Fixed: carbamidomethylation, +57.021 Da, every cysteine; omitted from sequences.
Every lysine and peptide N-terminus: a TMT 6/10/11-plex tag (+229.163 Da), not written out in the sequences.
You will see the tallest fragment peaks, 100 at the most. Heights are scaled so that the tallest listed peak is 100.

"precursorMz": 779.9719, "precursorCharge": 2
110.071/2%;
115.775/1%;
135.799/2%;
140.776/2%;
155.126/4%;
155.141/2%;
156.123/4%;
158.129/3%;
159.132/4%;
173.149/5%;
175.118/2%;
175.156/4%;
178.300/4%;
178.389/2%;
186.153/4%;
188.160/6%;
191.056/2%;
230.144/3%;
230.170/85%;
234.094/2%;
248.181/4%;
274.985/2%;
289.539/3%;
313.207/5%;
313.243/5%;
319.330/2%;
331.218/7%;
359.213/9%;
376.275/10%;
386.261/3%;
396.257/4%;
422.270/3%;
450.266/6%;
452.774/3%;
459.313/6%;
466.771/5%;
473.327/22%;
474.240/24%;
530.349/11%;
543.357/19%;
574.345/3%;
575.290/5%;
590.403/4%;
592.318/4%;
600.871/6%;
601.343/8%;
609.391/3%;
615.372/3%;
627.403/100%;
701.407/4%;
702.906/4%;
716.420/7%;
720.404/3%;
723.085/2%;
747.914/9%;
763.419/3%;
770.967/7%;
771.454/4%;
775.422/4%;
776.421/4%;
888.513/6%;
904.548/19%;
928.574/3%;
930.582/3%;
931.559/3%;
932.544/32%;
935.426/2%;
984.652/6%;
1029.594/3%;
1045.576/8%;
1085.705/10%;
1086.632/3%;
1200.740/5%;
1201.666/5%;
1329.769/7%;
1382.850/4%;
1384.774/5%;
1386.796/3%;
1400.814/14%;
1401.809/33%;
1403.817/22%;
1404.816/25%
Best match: EDTKPGPK [almost certain]
Mods: only the fixed ones
Share of listed intensity explained: 56%
Species: Mus musculus
Neutral mass: 1557.929 Da
Stretches of unproven order: none
Peak assignments:
376.275  y1
473.327  y2
530.349  y3
627.403  y4
984.652  y5
1085.705  y6
543.357  y6^2
1200.740  y7
600.871  y7^2
359.213  b1
474.240  b2
575.290  b3
932.544  b4
466.771  b4^2
1029.594  b5
609.391  y4-H2O
331.218  a1
904.548  a4
770.967  p-H2O^2
771.454  p-NH3^2
459.313  internal TK
230.170  intact tag

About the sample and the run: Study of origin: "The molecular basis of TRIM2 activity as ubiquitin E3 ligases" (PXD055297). The study's record names Homo sapiens and Mus musculus. Proteolysis: trypsin. Fragmented using HCD.